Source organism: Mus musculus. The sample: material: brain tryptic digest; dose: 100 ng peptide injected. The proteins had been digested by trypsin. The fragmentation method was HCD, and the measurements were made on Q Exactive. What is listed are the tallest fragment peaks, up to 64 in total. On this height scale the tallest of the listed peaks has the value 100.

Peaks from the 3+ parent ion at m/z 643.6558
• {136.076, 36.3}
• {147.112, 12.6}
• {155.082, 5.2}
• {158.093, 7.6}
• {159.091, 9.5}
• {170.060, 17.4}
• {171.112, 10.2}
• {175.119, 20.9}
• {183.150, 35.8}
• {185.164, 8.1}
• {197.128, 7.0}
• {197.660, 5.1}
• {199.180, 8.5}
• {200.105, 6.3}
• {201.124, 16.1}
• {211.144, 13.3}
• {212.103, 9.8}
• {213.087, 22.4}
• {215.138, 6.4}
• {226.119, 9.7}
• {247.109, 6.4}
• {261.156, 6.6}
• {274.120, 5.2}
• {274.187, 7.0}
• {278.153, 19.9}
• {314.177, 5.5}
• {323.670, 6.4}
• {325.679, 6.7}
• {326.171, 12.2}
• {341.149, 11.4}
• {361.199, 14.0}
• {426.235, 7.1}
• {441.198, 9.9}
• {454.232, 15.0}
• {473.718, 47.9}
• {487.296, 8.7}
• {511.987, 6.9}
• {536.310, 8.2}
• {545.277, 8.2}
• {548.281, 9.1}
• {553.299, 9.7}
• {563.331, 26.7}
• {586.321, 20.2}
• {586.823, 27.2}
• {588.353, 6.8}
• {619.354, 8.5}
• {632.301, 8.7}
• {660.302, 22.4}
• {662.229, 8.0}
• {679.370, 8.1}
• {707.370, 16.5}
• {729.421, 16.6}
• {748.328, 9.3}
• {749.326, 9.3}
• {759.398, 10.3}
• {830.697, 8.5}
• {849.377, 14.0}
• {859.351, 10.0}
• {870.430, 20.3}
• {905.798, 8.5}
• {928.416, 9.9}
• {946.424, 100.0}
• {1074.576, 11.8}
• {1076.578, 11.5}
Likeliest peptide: PIPDIGGGYIPTEEEWR
Probability correct: 0.99
Modifications: none
Backbone bonds with an ion: 9 of 16
Precursor neutral mass: 1927.946 Da
Residues the ladder does not order: P1-I2, P3-I5
Annotation: imm. Y (136.076); y_1-NH3 (158.093); imm. W (159.091); IG internal (171.112); y_1 (175.119); a_2 (183.150); b_2 (211.144); PD internal (213.087); IPD internal (326.171); y_2 (361.199); y_7++ (473.718); b_5 (536.310); y_11-NH3++ (660.302); b_8 (707.370); y_5 (748.328); y_6 (849.377); b_9 (870.430); y_7-H2O (928.416); y_7 (946.424)